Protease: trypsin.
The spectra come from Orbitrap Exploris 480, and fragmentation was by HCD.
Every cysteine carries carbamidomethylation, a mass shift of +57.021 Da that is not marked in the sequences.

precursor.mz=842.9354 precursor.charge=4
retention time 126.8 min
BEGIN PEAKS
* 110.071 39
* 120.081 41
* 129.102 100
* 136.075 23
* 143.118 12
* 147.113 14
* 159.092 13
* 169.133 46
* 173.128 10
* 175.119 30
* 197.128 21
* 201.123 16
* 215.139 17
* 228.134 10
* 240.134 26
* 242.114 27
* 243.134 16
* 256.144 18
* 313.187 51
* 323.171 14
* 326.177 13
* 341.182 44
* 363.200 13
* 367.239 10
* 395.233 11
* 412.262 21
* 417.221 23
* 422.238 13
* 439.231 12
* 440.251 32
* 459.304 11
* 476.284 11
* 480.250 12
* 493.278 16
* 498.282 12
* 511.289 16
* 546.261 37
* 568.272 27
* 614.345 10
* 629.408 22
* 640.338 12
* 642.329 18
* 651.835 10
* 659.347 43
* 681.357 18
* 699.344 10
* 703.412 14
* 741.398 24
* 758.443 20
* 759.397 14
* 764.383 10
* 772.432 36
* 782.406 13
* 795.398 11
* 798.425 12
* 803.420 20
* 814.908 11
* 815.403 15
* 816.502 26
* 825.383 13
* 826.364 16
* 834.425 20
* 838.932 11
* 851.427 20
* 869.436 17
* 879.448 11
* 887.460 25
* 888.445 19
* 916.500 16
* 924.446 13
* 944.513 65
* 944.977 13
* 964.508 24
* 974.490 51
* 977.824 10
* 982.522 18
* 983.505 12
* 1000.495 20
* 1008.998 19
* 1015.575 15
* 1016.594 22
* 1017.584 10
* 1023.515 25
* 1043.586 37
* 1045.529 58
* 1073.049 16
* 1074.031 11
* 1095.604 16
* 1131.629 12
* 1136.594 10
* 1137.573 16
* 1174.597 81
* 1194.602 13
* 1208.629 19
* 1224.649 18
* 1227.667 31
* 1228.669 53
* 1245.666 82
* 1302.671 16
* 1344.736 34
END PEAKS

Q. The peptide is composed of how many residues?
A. Length: 29 residues.

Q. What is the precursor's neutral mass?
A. 3367.712 Da, obtained as 4 × (m/z − 1.00728).

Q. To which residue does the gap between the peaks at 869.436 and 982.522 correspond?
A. A residue mass of 113.084, that of leucine or isoleucine (L/I), matches the observed gap of 113.086.

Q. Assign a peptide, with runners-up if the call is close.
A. LSTHELTSLLEKELEQSQKEASDLLEQNR (confidence 99%)

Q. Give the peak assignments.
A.
- y1 +R, 175.119
- y3 +QN, 417.221
- y4 +E, 546.261
- y5 +L, 659.347
- y6 +L, 772.432
- y7 +D, 887.460
- y8 +S, 974.490
- y9 +A, 1045.529
- y11 +KE, 1302.671
- y11 2+, 651.835
- y17 2+, 1008.998
- y18 2+ +K, 1073.049
- y19 2+ +E, 1137.573
- b2 +LS, 201.123
- b4 +TH, 439.231
- b5 +E, 568.272
- b6 +L, 681.357
- b6 2+, 341.182
- b7 +T, 782.406
- b8 +S, 869.436
- b9 +L, 982.522
- b10 +L, 1095.604
- b11 +E, 1224.649
- b13 2+ +KE, 741.398
- b8-H2O, 851.427
- b9-H2O, 964.508
- a2, 173.128
- immonium H, 110.071

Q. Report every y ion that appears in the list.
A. y1, y3, y4, y5, y6, y7, y8, y9, y11, y17, y18 and y19.